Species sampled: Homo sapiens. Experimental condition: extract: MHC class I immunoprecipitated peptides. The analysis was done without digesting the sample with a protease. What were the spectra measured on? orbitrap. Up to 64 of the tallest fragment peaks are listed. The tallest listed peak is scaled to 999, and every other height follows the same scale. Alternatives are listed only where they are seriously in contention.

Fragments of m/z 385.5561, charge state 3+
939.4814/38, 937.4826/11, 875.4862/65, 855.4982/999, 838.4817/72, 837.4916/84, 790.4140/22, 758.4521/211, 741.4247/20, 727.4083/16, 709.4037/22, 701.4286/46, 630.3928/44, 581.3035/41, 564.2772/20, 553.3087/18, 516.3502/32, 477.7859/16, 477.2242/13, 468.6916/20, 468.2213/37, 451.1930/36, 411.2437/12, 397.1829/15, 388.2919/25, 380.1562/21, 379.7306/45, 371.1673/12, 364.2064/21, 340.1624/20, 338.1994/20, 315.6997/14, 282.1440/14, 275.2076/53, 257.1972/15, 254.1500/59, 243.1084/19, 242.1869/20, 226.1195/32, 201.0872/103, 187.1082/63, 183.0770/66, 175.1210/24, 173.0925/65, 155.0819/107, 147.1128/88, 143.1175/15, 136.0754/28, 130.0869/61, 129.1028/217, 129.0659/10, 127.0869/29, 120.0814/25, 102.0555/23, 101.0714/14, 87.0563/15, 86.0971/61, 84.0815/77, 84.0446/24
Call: EAVPGANGAIKK
Estimated probability: 0.99
Molecular formula: C50H87N15O16 | Precursor mass error: +0.8 ppm | Bonds covered: 9 of 11 | Measured neutral mass: 1153.646 Da | Residues the ladder does not order: E1-A2, G8-A9
Peak annotations: 147.1128 (y1), 275.2076 (y2), 388.2919 (y3), 516.3502 (y5), 630.3928 (y6), 315.6997 (y6++), 701.4286 (y7), 758.4521 (y8), 379.7306 (y8++), 855.4982 (y9), 477.7859 (y10++), 201.0872 (b2), 129.1028 (y1-H2O), 130.0869 (y1-NH3), 257.1972 (y2-H2O), 741.4247 (y8-NH3), 838.4817 (y9-NH3), 183.0770 (b2-H2O), 282.1440 (b3-H2O), 102.0555 (a1), 173.0925 (a2), 101.0714 (internal GA-CO), 127.0869 (internal PG-CO), 129.0659 (internal GA), 155.0819 (internal PG), 226.1195 (internal PGA), 242.1869 (internal IK), 243.1084 (internal GAN), 254.1500 (internal VPG), 340.1624 (internal PGAN), 397.1829 (internal PGANG), 468.2213 (internal PGANGA), 84.0446 (immonium E-H2O), 84.0815 (immonium K-NH3), 86.0971 (immonium L/I), 87.0563 (immonium N)